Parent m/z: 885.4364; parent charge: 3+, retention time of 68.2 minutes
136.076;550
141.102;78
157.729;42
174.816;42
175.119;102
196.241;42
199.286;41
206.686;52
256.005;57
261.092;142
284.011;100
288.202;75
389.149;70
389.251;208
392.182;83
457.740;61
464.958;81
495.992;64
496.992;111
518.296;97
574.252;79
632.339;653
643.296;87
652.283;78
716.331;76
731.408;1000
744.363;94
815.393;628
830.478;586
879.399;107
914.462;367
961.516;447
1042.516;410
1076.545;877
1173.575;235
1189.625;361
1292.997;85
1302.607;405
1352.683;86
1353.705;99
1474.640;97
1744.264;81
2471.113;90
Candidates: {"APPTYDAVVQMEYLDMVVNETLR": 0.99}
Modifications: none
Precursor mass error: +4.0 ppm
Bond coverage: 16 of 22
Species: Homo sapiens
Observed mass: 2653.287 Da
Residues whose order the peaks leave open: A1-A7
Marked peaks:
731.408: y6
1076.545: y9
632.339: y5
815.393: b8
830.478: y7
136.076: imm. Y
961.516: y8
1042.516: b10
1302.607: b12
914.462: b9
1189.625: y10
1173.575: b11
389.251: y3
261.092: int(ME)
175.119: y1
518.296: y4
1352.683: y11
392.182: int(YLD)
574.252: int(PPTYD)
141.102: a2
716.331: b7
288.202: y2
389.149: int(QME)

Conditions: In terms of species, the sample is from Homo sapiens. The protease here was trypsin. MS2 fragmentation method: HCD.